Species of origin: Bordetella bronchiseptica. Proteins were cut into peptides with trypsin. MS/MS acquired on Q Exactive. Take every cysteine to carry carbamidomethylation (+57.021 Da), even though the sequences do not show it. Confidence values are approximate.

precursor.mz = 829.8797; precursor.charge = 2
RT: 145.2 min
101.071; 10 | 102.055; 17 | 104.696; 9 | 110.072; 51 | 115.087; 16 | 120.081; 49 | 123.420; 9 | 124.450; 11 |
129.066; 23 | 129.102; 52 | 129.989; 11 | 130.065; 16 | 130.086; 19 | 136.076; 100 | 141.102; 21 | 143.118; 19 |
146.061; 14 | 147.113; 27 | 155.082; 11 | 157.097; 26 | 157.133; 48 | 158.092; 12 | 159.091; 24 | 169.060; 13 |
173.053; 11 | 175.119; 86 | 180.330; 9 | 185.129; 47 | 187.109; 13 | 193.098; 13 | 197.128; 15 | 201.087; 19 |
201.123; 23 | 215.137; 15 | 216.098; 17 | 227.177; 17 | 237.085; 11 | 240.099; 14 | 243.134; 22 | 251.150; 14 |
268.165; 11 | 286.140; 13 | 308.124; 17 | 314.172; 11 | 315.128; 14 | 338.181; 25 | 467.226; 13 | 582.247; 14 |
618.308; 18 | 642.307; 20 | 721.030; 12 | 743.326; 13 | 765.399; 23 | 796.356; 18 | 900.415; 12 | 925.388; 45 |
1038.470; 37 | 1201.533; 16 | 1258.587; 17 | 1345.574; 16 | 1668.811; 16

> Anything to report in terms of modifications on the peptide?
No, there is none to report.

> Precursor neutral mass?
1657.745 Da. Working: subtract the proton mass 1.00728 from the m/z, then multiply by 2.

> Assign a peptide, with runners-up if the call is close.
LAESGYIEVDDEYR
P(correct): 0.99

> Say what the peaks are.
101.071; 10 [none] | 102.055; 17 [Imm-E] | 104.696; 9 [none] | 110.072; 51 [none] | 115.087; 16 [none] | 120.081; 49 [none] | 123.420; 9 [none] | 124.450; 11 [none] |
129.066; 23 [none] | 129.102; 52 [none] | 129.989; 11 [none] | 130.065; 16 [none] | 130.086; 19 [none] | 136.076; 100 [Imm-Y] | 141.102; 21 [none] | 143.118; 19 [none] |
146.061; 14 [none] | 147.113; 27 [none] | 155.082; 11 [none] | 157.097; 26 [none] | 157.133; 48 [a_2] | 158.092; 12 [y_1-NH3] | 159.091; 24 [none] | 169.060; 13 [none] |
173.053; 11 [none] | 175.119; 86 [y_1] | 180.330; 9 [none] | 185.129; 47 [b_2] | 187.109; 13 [none] | 193.098; 13 [none] | 197.128; 15 [none] | 201.087; 19 [none] |
201.123; 23 [none] | 215.137; 15 [none] | 216.098; 17 [none] | 227.177; 17 [none] | 237.085; 11 [none] | 240.099; 14 [none] | 243.134; 22 [none] | 251.150; 14 [none] |
268.165; 11 [none] | 286.140; 13 [none] | 308.124; 17 [int. SGY] | 314.172; 11 [b_3] | 315.128; 14 [none] | 338.181; 25 [y_2] | 467.226; 13 [y_3] | 582.247; 14 [y_4] |
618.308; 18 [none] | 642.307; 20 [none] | 721.030; 12 [none] | 743.326; 13 [none] | 765.399; 23 [none] | 796.356; 18 [y_6] | 900.415; 12 [none] | 925.388; 45 [y_7] |
1038.470; 37 [y_8] | 1201.533; 16 [y_9] | 1258.587; 17 [none] | 1345.574; 16 [y_11] | 1668.811; 16 [none]